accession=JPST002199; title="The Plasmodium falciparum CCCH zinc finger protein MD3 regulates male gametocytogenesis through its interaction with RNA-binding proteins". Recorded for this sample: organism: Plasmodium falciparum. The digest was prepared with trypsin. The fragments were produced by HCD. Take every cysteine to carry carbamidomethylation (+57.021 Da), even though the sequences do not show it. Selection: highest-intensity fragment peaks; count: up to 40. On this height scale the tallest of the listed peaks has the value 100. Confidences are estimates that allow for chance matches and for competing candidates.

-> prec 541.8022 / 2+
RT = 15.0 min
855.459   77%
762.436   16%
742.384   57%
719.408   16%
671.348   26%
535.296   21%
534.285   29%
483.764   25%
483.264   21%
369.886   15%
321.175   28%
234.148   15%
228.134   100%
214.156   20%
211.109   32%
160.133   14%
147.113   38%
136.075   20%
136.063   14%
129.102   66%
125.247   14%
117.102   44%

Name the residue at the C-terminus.
Lysine, K.

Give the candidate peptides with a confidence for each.
1. VQIAHNVSSK | 99%

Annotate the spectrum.
129.102 y1-H2O
147.113 y1
211.109 b2-NH3
228.134 b2
234.148 y2
321.175 y3
483.264 y9-H2O²⁺
483.764 y9-H2O²⁺ iso1
534.285 y5
671.348 y6
742.384 y7
762.436 b7
855.459 y8

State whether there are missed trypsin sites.
It has none.

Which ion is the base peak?
The signal at m/z 228.134 is annotated b2: the first 2 residues (VQ), charge 1+.

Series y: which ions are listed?
y1, y2, y3, y5, y6, y7 and y8.

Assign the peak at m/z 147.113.
mz=147.113; ion=y1; description=the last residue (K), charge 1+